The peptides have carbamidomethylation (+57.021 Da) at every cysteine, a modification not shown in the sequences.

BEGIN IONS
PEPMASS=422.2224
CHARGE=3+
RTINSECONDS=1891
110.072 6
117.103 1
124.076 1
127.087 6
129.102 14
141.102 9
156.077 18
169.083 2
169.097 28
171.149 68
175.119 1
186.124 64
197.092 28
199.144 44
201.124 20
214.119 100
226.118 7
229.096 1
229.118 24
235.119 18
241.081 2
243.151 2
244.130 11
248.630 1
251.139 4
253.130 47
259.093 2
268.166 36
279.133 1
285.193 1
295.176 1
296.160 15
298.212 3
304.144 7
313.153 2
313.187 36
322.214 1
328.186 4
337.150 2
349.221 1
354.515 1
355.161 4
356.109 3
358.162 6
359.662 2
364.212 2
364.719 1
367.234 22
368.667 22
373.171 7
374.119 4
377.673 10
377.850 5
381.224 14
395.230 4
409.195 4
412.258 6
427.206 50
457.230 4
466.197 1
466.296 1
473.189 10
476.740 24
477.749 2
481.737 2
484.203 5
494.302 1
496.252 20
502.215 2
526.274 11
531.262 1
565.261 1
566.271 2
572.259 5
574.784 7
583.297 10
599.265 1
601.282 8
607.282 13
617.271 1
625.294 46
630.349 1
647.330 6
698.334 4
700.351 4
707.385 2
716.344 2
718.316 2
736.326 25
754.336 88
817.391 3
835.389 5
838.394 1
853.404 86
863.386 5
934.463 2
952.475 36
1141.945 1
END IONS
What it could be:
  VNVVVEEDKPH (confidence 99%)
Explained intensity: 83%
Cleavages seen: 10 of 10
Source protein: Cancer/testis antigen 55 (CT55, Q8WUE5)
Location: 76-86
Organism: Homo sapiens
Measured neutral mass: 1263.645 Da
Order not shown by the fragments: none
Marked peaks:
mz,ion
110.072,immonium H
156.077,y1
171.149,int. VV-CO
186.124,a2
197.092,b2-NH3
199.144,int. VV
201.124,int. VE-CO
214.119,b2
229.118,int. VE
235.119,y2-H2O
241.081,int. EE-H2O
244.130,int. DK
248.630,y4 2+
253.130,y2
259.093,int. EE
285.193,a3
295.176,b3-H2O
296.160,b3-NH3
298.212,int. VVV
304.144,y5-H2O 2+
313.153,y5 2+
313.187,b3
328.186,int. VVE
355.161,int. EDK-H2O
356.109,int. EED-H2O
358.162,int. VEE
368.667,y6-H2O 2+
373.171,int. EDK
374.119,int. EED
377.673,y6 2+
381.224,y3
395.230,b4-NH3
412.258,b4
427.206,y7 2+
457.230,int. VVEE
473.189,int. VEED
476.740,y8 2+
494.302,b5-NH3
496.252,y4
502.215,int. EEDK
526.274,y9 2+
574.784,y10-NH3 2+
583.297,y10 2+
607.282,y5-H2O
625.294,y5
736.326,y6-H2O
754.336,y6
835.389,y7-H2O
853.404,y7
934.463,y8-H2O
952.475,y8

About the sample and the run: This sample is of Homo sapiens origin. Ion dissociation was performed by HCD.